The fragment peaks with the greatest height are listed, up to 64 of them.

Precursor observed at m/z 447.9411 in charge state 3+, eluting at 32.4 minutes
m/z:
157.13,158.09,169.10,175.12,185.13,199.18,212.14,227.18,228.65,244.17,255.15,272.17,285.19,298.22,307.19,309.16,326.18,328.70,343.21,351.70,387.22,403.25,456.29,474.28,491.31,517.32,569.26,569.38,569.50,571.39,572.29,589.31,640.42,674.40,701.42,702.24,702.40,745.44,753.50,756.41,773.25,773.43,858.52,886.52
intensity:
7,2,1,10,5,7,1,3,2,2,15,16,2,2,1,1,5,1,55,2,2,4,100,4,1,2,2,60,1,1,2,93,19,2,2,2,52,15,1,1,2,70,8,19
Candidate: RFVADLALLAPR
Probability correct: 0.99
Elemental formula: C62H104N18O15
Monoisotopic mass: 1340.7929 Da
Share of listed intensity explained: 97%
Bond coverage: 9 of 11
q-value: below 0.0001
Source protein: AhpF family protein/thioredoxin reductase (DVU_0283, Q72FD1)
Species: Nitratidesulfovibrio vulgaris
Stretches of unproven order: R1-V3
Marked peaks: {"175.12": "y1 +R", "272.17": "y2 +P", "343.21": "y3 +A", "456.29": "y4 +L", "228.65": "y4++", "569.38": "y5 +L", "285.19": "y5++", "640.42": "y6 +A", "753.50": "y7 +L", "403.25": "b3 +RFV", "474.28": "b4 +A", "589.31": "b5 +D", "702.40": "b6 +L", "351.70": "b6++", "773.43": "b7 +A", "387.22": "b7++", "886.52": "b8 +L", "158.09": "y1-NH3", "255.15": "y2-NH3", "326.18": "y3-NH3", "572.29": "b5-NH3", "756.41": "b7-NH3", "674.40": "a6", "745.44": "a7", "858.52": "a8", "157.13": "internal LA-CO", "185.13": "internal LA", "199.18": "internal LL-CO", "227.18": "internal LL", "298.22": "internal LAL"}

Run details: Species in the dataset: Nitratidesulfovibrio vulgaris str. Hildenborough and Methanococcus maripaludis S2. Conditions of this sample: material: whole cells; medium: CCMA medium, anaerobic, 37 °C; time: stationary phase. Proteolysis was carried out with trypsin. Fragmentation: HCD; instrument: Orbitrap Exploris 480.